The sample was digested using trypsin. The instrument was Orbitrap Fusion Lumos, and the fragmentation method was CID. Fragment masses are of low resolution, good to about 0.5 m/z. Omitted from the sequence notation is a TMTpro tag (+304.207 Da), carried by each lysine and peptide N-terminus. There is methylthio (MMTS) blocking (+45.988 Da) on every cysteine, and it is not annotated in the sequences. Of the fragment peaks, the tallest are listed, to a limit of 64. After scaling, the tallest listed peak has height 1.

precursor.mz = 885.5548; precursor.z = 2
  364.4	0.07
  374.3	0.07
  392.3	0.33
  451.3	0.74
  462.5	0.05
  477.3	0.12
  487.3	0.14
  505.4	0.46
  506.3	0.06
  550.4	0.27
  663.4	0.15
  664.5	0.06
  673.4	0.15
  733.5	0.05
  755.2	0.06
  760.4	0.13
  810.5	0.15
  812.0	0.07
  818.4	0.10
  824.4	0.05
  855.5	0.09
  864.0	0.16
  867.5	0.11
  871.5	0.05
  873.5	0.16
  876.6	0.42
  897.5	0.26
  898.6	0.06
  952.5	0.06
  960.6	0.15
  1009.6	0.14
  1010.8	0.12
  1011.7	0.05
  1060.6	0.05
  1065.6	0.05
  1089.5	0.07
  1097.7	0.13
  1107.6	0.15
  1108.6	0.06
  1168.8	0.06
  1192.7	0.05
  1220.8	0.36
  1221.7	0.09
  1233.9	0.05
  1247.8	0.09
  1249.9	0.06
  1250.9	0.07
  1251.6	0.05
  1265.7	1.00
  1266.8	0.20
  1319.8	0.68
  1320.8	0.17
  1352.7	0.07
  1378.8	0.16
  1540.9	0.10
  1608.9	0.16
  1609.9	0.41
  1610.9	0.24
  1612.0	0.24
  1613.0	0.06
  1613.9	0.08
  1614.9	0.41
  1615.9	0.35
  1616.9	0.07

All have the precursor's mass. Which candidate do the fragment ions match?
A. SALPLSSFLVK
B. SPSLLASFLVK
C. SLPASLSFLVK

Option C. Looking at matched b and y ions, we get 14 for A, 12 for B and 19 for C.

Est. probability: 99%
Identified fragments: a1 364.4 | b1 392.3 | y1 451.3 | a2 477.3 | b2-H2O 487.3 | b2 505.4 | b2 iso1 506.3 | y2 550.4 | y3 663.4 | y3 iso1 664.5 | b4 673.4 | b5 760.4 | y4 810.5 | b6-H2O 855.5 | b6 873.5 | precursor-H2O(2+) 876.6 | y5 897.5 | y5 iso1 898.6 | b7 960.6 | b8-H2O 1089.5 | y7 1097.7 | b8 1107.6 | b8 iso1 1108.6 | y8 1168.8 | a9 1192.7 | b9 1220.8 | b9 iso1 1221.7 | y9-H2O 1247.8 | y9 1265.7 | y9 iso1 1266.8 | b10 1319.8 | b10 iso1 1320.8 | y10 1378.8